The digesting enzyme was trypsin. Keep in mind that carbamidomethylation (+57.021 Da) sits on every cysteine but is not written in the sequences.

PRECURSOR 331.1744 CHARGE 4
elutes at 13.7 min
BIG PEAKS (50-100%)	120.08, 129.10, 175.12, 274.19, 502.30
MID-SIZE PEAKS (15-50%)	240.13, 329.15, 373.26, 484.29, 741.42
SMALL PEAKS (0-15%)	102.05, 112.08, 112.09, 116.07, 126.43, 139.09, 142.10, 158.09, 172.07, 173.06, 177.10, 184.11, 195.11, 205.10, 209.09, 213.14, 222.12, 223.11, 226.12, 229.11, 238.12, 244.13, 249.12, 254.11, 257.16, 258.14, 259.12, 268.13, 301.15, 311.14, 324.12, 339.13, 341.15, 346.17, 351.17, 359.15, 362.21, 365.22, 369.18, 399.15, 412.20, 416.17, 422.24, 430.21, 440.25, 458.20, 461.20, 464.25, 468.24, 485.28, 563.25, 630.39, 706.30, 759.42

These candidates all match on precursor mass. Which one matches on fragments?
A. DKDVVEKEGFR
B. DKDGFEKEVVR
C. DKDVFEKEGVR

B = DKDGFEKEVVR.

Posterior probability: 98%
Assignments:
- imm F, 120.08
- y2, 274.19
- y4, 502.30
- y1, 175.12
- y3, 373.26
- internal EK-H2O, 240.13
- y4-H2O, 484.29
- y6-H2O, 741.42
- imm E, 102.05
- b2-H2O, 226.12
- b4, 416.17
- y2-NH3, 257.16
- y1-NH3, 158.09
- y5, 630.39
- b3-H2O, 341.15
- internal GF-CO, 177.10
- b2, 244.13
- y6, 759.42
- internal EK, 258.14
- b5, 563.25
- y4-NH3, 485.28
- b4-NH3, 399.15
- internal DG, 173.06
- b3, 359.15
- internal GF, 205.10
- imm R-NH3, 112.09